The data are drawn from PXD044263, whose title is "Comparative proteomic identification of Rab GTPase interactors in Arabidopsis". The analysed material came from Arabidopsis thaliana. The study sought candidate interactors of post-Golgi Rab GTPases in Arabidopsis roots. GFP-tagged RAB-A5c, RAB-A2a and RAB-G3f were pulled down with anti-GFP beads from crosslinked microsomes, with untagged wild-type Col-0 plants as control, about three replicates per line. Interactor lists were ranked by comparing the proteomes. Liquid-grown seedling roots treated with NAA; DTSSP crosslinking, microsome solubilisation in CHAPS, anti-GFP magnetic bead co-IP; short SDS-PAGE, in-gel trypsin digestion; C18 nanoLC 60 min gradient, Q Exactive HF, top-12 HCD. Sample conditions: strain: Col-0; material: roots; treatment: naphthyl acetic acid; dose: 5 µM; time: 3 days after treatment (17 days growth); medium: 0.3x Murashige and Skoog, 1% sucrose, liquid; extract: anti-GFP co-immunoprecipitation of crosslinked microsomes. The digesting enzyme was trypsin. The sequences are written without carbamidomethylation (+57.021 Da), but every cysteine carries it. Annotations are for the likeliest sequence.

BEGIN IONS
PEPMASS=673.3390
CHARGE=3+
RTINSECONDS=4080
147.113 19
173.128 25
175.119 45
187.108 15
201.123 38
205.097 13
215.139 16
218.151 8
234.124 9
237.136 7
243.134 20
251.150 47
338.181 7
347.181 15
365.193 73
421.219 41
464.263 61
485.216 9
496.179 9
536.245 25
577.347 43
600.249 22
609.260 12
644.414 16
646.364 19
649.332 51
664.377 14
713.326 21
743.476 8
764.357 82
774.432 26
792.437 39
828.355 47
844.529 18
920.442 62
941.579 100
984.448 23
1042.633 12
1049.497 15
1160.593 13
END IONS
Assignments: y1 175.119, y2 338.181, y3 485.216, y4 600.249, y5 713.326, y6 828.355, y8 984.448, b3 365.193, b4 464.263, b5 577.347, b6 664.377, b7 792.437, y3-CH4SO 421.219, y4-CH4SO 536.245, y5-CH4SO 649.332, y6-CH4SO 764.357, y8-CH4SO 920.442, y9-CH4SO 1049.497, b3-H2O 347.181, b6-H2O 646.364, b7-H2O 774.432, LS-CO internal 173.128, LS internal 201.123, LE-CO internal 215.139, HV internal 237.136, LE internal 243.134, LH internal 251.150
Interpretation: NLHVLSQLEGVDLDM[Oxidation]YR, probability 99%
Share of listed intensity explained: 78%; Bond coverage: 12 of 16; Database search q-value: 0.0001; Residues the ladder does not order: N1-H3, L8-E9, G10-V11